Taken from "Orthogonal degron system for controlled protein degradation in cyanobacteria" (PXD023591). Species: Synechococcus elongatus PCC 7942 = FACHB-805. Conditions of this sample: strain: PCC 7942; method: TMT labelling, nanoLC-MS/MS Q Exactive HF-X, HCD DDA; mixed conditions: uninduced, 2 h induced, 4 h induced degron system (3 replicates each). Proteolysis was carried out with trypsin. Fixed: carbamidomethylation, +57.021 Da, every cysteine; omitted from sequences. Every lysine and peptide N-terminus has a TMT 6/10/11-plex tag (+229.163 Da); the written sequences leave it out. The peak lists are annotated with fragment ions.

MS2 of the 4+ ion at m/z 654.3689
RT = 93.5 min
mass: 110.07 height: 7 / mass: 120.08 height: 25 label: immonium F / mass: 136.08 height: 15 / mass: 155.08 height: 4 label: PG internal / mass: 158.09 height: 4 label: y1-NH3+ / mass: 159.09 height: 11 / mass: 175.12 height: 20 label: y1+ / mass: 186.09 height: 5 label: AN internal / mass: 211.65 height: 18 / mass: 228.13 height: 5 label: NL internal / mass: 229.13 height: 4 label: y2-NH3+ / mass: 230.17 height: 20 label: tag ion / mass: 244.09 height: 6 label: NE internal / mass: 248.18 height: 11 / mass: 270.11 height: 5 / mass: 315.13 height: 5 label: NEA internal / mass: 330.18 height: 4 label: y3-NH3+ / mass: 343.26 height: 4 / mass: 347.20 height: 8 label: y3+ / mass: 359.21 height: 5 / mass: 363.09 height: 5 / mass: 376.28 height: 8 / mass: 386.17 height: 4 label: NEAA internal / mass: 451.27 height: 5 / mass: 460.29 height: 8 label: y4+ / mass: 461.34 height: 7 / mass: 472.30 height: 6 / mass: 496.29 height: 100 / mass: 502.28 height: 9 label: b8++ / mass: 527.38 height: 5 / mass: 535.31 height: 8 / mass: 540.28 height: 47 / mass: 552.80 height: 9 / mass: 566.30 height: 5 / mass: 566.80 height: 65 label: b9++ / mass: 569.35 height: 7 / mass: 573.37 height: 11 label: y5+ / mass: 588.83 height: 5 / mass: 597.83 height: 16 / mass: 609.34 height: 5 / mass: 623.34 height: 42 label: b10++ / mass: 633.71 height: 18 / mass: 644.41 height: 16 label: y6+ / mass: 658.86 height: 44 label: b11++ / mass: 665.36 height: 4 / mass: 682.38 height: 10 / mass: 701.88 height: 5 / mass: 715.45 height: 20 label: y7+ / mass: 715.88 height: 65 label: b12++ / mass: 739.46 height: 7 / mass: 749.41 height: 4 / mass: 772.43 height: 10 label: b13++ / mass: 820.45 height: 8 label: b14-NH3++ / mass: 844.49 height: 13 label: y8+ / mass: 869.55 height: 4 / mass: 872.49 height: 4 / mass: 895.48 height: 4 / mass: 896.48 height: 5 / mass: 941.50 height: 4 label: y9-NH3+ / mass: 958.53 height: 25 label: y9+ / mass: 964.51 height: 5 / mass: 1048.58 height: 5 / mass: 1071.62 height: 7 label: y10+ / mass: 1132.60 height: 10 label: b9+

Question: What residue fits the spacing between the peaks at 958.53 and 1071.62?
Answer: Peak-to-peak difference 113.09; matches leucine or isoleucine (L/I), residue mass 113.08.

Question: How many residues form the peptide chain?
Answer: It has 23 residues.

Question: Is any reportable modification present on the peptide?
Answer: No.

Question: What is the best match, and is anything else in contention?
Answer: RTPGFSGAELANLLNEAAILTAR (prob. 0.99)

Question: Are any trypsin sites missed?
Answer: Yes: after R1 (1 in all).

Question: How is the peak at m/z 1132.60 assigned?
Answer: The signal at m/z 1132.60 is annotated b9+: the first 9 residues (RTPGFSGAE), charge 1+.

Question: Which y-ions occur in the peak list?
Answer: y1, y3, y4, y5, y6, y7, y8, y9 and y10.

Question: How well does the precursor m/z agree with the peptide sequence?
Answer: The calculated value is m/z 654.3683, and the resulting error is +0.9 ppm.